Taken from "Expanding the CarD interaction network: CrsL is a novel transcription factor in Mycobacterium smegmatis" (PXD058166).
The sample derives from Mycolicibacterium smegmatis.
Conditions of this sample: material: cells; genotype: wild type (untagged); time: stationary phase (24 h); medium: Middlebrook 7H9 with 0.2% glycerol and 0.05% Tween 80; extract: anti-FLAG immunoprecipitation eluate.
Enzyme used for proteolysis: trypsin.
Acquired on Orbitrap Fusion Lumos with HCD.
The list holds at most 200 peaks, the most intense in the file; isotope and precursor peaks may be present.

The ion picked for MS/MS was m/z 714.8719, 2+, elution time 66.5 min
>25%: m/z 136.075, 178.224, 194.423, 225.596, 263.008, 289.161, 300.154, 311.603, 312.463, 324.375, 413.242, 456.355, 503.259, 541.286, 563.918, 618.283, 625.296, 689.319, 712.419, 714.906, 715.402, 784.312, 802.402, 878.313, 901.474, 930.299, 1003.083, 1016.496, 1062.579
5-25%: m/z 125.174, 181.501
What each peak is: 289.161 y2 +NR | 503.259 y4 +VD | 618.283 y5 +D | 689.319 y6 +A | 802.402 y7 +I | 901.474 y8 +V | 1016.496 y9 +D | 300.154 b3 +ADL | 413.242 b4 +L
Likeliest peptide: ADLLDVIADVDNR
Certainty: high
Could also be: none close
Modifications: none; Formula: C60H101N17O23; Calculated monoisotopic mass: 1427.7256 Da; Precursor error: +2.5 ppm; Share of listed intensity explained: 41%; Bond coverage: 8 of 12; Protein's organism: Mycolicibacterium smegmatis